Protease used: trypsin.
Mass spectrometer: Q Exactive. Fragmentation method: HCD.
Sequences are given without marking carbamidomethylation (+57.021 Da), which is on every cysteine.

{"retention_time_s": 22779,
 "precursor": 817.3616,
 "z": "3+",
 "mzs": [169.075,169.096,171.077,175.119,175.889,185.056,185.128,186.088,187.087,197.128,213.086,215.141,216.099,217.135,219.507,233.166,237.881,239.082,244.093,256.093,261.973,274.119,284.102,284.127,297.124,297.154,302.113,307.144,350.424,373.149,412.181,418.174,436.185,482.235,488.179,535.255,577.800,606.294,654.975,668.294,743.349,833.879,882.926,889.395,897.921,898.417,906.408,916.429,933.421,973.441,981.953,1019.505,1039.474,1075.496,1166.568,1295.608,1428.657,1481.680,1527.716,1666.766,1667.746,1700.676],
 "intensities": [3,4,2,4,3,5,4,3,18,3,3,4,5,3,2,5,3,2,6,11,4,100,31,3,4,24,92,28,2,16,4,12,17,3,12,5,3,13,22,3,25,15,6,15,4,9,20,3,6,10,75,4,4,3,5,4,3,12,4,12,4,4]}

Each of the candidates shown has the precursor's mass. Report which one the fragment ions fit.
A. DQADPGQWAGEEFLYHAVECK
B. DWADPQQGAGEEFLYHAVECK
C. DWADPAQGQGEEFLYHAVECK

DWADPAQGQGEEFLYHAVECK, listed as C. b and y ions that find a matching peak: 11 for A, 16 for B and 19 for C.

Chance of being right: 99%
Fragment matches: 274.12 [a2]; 302.11 [b2]; 981.95 [y17++]; 284.10 [b2-H2O]; 307.14 [y2]; 743.35 [y6]; 297.15 [int(PAQ)]; 906.41 [y7]; 436.19 [y3]; 373.15 [b3]; 889.40 [y7-NH3]; 833.88 [y14++]; 606.29 [y5]; 1481.68 [y12]; 418.17 [y3-H2O]; 1666.77 [y14]; 488.18 [b4]; 973.44 [y17-NH3++]; 933.42 [y16++]; 1166.57 [y9]; 535.26 [y4]; 1019.51 [y8]; 1039.47 [y18++]; 1295.61 [y10]; 169.10 [int(PA)]; 897.92 [y15++]; 412.18 [int(DPAQ)]; 213.09 [int(DP)]; 186.09 [int(QG)]; 482.24 [int(PAQGQ)]